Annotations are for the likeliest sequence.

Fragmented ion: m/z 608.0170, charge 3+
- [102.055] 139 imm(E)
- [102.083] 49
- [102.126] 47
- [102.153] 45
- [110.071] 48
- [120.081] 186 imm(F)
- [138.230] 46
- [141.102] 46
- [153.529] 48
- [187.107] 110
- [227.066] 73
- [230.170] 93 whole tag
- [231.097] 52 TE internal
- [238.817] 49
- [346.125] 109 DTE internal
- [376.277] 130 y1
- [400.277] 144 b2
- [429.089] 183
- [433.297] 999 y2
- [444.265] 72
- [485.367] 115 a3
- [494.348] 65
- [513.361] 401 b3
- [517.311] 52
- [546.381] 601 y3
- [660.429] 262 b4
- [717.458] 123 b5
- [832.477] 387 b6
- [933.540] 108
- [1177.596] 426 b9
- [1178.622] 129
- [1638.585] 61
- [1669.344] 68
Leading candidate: [+229.1629]-LGIFGDTEDVLGK[+229.1629]
Chance of being right: 0.99
Other candidates: none
Modified residues: a TMT 6/10/11-plex tag on the N-terminus and a TMT 6/10/11-plex tag on K13; Elemental formula: C77[13C]8H138N16[15N]2O25; Share of listed intensity explained: 76%; Residues the ladder does not order: L1-G2, T7-D9

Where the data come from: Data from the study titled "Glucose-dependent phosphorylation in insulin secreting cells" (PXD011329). The sample was taken from Rattus norvegicus. The study asks how glucose stimulation changes protein phosphorylation and kinase activity over time in insulin-secreting rat beta-cells. INS-1E cells were exposed to high glucose (16.7 mM) or kept at low glucose (2.5 mM) for 5, 30 and 60 min. Samples were TMT10plex-multiplexed, so each run holds several conditions, and both phospho-enriched and non-enriched fractions were analysed. Recorded for this sample: strain: INS-1E; material: cell lysate; medium: Krebs-Ringer bicarbonate HEPES buffer; multiplexed conditions: high glucose 16.7 mM and low glucose 2.5 mM at 5, 30 and 60 min. Proteins were digested with trypsin. Recorded on LTQ Orbitrap Elite.